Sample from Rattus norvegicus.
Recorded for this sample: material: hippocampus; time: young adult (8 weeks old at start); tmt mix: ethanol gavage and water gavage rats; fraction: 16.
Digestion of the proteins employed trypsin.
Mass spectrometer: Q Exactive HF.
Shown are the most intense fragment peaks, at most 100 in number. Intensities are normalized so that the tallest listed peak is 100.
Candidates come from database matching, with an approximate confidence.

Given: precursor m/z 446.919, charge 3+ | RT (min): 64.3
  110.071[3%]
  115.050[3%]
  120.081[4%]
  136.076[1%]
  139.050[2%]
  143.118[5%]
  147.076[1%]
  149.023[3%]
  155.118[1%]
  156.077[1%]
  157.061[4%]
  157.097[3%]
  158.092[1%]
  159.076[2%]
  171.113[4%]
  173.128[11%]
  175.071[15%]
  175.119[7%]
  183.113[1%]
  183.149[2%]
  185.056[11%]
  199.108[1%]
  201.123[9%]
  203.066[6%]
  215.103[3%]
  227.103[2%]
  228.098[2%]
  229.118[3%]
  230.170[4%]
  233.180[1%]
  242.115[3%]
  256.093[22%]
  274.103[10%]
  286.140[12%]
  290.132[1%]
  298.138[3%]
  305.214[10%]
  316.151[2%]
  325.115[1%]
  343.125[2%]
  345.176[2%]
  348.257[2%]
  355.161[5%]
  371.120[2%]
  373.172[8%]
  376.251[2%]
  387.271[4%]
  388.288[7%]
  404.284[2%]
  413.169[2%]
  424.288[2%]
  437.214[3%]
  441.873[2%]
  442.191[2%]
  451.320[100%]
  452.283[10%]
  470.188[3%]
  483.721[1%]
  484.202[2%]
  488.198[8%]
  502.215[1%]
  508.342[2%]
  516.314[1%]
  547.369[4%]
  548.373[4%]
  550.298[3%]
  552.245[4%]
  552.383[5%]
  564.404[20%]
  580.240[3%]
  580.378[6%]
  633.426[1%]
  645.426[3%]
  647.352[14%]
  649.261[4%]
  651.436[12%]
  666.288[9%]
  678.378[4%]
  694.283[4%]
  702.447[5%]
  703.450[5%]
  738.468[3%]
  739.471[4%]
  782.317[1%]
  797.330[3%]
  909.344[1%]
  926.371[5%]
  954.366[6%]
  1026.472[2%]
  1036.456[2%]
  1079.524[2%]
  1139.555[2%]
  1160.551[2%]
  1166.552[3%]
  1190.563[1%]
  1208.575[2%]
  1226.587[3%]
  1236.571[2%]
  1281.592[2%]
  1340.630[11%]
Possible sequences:
* DSAVDLSSLK[TMTpro] | 99%
Modifications: a TMTpro tag on K10
Intensity explained: 56%
Cleavages seen: 8 of 9
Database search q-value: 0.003
Organism: Rattus norvegicus
Order not fixed by the main ion series: D1-S2
Assignments: {"451.320": "y1", "256.093": "b3-H2O", "564.404": "y2", "175.071": "a2", "286.140": "int AVD", "651.436": "y3", "173.128": "int LS-CO", "185.056": "b2-H2O", "274.103": "b3", "305.214": "cleaved tag", "201.123": "int LS", "373.172": "b4", "488.198": "b5", "203.066": "b2", "143.118": "int AV-CO", "355.161": "b4-H2O", "171.113": "int AV", "298.138": "int DLS-H2O", "215.103": "int VD", "229.118": "int DL", "738.468": "y4", "470.188": "b5-H2O", "345.176": "a4", "159.076": "int SA", "316.151": "int DLS", "633.426": "y3-H2O", "183.113": "int LS-H2O"}